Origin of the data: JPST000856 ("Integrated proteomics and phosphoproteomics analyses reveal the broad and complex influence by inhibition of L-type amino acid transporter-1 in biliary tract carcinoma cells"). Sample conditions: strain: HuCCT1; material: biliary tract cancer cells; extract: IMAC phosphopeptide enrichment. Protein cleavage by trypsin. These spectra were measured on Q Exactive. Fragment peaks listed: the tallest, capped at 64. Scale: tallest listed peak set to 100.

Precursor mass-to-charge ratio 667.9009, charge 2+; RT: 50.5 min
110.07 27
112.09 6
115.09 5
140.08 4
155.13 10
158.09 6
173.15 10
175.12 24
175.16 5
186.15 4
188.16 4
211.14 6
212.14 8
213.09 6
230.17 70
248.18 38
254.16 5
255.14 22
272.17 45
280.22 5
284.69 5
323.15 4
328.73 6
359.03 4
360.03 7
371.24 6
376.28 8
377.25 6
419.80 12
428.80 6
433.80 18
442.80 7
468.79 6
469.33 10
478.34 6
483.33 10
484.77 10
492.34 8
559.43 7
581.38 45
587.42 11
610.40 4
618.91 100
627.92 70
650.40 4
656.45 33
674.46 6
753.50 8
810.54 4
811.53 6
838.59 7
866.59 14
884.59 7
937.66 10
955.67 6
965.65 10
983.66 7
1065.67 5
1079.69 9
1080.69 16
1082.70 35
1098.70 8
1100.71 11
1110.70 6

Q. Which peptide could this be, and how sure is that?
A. (tmt)-K(tmt)S(ph)PLVPR 99%

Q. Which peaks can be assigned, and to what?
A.
112.09: imm(R-NH3)
158.09: y1-NH3
175.12: y1
211.14: PL internal
230.17: cleaved tag
254.16: y2-H2O
255.14: y2-NH3
272.17: y2
371.24: y3
433.80: b4-H3PO4++
483.33: b5-H3PO4++
559.43: a1
581.38: y5
587.42: b1
618.91: prec-H3PO4++
650.40: y6-H3PO4
656.45: b2-H3PO4
753.50: b3-H3PO4
866.59: b4-H3PO4
965.65: b5-H3PO4

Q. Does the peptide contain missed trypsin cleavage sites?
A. Cleavage was missed after K1, for a total of 1.